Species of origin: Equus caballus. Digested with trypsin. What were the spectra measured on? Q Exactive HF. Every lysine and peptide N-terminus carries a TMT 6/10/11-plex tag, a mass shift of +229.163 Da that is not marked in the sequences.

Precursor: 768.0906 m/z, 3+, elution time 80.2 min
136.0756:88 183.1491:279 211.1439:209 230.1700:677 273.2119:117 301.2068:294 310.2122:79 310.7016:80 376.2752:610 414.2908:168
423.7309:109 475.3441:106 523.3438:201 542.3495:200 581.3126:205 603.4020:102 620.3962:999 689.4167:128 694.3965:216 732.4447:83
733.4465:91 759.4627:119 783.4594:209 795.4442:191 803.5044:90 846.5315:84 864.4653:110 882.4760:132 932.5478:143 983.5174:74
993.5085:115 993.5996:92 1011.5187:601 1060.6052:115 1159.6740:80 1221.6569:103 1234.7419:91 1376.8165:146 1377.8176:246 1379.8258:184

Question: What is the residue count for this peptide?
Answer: It has 16 residues.

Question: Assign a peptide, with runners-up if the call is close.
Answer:
#1 STYLTSEPIVAQYPFK (high, 99%)

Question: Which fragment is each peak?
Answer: 620.3962 [y3], 230.1700 [whole tag], 376.2752 [y1], 1011.5187 [b7], 183.1491 [internal PI-CO], 694.3965 [b4], 211.1439 [internal PI], 783.4594 [y4], 581.3126 [b3], 523.3438 [y2], 795.4442 [b5], 882.4760 [b6], 993.5085 [b7-H2O], 864.4653 [b6-H2O], 1221.6569 [b9], 136.0756 [immonium Y], 310.7016 [y3++], 310.2122 [internal PIV], 983.5174 [a7]
Probably mixed in: ALQFLEQVK (2+), giving 414.2908 [b2], 475.3441 [y2], 542.3495 [b3], 603.4020 [y3], 689.4167 [b4], 732.4447 [y4]